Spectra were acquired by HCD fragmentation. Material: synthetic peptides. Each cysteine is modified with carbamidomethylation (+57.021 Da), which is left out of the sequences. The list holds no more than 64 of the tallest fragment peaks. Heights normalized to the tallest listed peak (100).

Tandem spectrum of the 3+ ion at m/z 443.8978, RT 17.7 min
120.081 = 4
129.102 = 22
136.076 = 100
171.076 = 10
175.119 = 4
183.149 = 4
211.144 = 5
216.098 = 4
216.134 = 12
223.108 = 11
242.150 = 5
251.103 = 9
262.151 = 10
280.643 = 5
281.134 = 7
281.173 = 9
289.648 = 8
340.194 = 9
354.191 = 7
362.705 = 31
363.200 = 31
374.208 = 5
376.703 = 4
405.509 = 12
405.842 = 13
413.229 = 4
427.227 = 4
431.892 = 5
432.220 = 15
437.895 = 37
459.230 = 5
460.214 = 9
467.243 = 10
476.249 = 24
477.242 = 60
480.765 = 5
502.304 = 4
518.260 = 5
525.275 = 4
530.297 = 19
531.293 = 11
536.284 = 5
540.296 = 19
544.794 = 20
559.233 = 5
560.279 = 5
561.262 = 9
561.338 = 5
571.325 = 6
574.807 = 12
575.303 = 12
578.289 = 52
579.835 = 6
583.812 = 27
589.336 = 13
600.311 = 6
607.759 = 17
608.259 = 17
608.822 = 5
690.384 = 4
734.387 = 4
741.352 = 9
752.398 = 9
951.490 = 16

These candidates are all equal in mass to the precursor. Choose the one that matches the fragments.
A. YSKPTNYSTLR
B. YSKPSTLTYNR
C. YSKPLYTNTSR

C (YSKPLYTNTSR). The b and y ions that match come to 7 for A, 7 for B and 16 for C.

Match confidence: near certain, 99%
Matched peaks: 136.076 Imm-Y, 175.119 y1+, 183.149 internal PL-CO, 211.144 internal PL, 216.098 internal TN, 216.134 internal SK, 223.108 a2+, 251.103 b2+, 262.151 y2+, 280.643 y5-H2O++, 281.134 y5-NH3++, 289.648 y5++, 363.200 y3+, 374.208 internal PLY, 376.703 b6++, 427.227 b7++, 437.895 prec-H2O+++, 459.230 y4-H2O+, 460.214 y4-NH3+, 467.243 y8-H2O++, 476.249 b4+, 477.242 y4+, 502.304 internal KPLY, 531.293 y9-H2O++, 540.296 y9++, 560.279 y5-H2O+, 561.262 y5-NH3+, 561.338 a5+, 571.325 b5-H2O+, 574.807 y10-H2O++, 575.303 y10-NH3++, 578.289 y5+, 583.812 y10++, 589.336 b5+, 734.387 b6-H2O+, 741.352 y6+, 752.398 b6+, 951.490 y8+